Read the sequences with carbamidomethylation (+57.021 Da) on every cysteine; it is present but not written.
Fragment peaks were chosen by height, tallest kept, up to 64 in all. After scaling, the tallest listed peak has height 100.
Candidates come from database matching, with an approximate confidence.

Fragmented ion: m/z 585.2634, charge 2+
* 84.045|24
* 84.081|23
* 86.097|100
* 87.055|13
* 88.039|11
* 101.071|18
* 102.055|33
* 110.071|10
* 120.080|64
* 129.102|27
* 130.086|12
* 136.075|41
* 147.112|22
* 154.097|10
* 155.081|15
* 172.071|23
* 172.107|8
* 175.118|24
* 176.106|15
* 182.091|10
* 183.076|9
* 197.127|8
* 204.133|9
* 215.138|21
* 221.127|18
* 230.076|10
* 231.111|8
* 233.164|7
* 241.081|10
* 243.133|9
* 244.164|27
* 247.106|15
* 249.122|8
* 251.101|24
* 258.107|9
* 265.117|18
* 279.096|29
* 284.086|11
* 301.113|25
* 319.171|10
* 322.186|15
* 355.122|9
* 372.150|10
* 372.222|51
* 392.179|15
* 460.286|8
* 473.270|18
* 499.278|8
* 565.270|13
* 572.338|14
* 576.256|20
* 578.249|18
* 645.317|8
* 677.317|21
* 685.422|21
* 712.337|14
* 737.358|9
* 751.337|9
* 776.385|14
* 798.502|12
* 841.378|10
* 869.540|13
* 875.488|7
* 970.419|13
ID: QAEEFNEFR
Estimated probability: 99%
Modified residues: none | Calculated monoisotopic mass: 1168.5149 Da | Backbone bonds with an ion: 6 of 8 | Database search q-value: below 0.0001 | Residues the ladder does not order: Q1-A2, N6-E7
Peak assignments: {"84.045": "imm(E-H2O)", "87.055": "imm(N)", "101.071": "a1", "102.055": "imm(E)", "120.080": "imm(F)", "172.107": "a2", "175.118": "y1", "182.091": "b2-H2O", "183.076": "b2-NH3", "322.186": "y2", "565.270": "y4", "576.256": "prec-H2O^2", "712.337": "y5", "841.378": "y6", "970.419": "y7"}
Apparently also in the isolation window: NGEALLVTPAGK/2 at m/z 585.33, with y1 147.112, b2 172.071, y2 204.133, b3 301.113, b4 372.150, y4 372.222, y5 473.270, y6 572.338, y7 685.422, y8 798.502, y9 869.540

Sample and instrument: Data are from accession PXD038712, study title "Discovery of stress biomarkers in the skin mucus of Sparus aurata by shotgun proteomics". The sample material stems from Sparus aurata. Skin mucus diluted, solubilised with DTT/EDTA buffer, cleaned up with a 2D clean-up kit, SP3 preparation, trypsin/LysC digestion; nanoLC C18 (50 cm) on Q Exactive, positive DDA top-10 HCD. Conditions of this sample: material: skin mucus; treatment: hypoxia. The enzyme used for digestion was trypsin. Instrument: Q Exactive.